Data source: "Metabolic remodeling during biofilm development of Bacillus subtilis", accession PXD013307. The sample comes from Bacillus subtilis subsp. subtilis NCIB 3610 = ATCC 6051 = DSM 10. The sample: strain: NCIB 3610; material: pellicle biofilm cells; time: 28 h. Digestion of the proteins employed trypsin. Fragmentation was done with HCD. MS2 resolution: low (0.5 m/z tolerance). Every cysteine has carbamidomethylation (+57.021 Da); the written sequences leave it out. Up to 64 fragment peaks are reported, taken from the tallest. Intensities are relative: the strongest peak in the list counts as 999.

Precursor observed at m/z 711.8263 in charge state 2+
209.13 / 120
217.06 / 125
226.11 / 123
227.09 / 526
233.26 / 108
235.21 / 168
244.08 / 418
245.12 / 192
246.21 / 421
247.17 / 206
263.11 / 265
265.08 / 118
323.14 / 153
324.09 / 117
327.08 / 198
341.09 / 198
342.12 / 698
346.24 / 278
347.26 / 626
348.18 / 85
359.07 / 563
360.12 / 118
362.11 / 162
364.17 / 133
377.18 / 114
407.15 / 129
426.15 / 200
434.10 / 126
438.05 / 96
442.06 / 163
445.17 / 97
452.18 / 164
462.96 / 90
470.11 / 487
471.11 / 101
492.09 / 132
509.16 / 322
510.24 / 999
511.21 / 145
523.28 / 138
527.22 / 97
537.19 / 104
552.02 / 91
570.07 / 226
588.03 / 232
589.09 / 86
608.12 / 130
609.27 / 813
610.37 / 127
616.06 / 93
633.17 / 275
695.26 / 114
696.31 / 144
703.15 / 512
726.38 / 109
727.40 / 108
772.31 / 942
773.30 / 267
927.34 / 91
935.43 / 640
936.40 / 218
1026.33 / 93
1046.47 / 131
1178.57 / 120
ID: EDDQYYVYTVK
Estimated confidence: near certain
Chemical formula: C65H91N13O23
Calculated mass: 1421.6351 Da
Error: +2.1 ppm
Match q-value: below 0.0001
From protein: Putative efflux system component YknX (yknX, O31710)
Neutral mass: 1421.638 Da
Explained peaks:
- a(2), 217.06
- b(2)-18, 227.09
- y(2), 246.21
- b(3)-18, 342.12
- y(3), 347.26
- b(4)-18, 470.11
- y(4), 510.24
- y(4) M+1, 511.21
- y(5), 609.27
- y(5) M+1, 610.37
- b(5)-18, 633.17
- prec-18^2+, 703.15
- y(6), 772.31
- y(6) M+1, 773.30
- y(7), 935.43
- y(7) M+1, 936.40
- y(8)-17, 1046.47
- y(9), 1178.57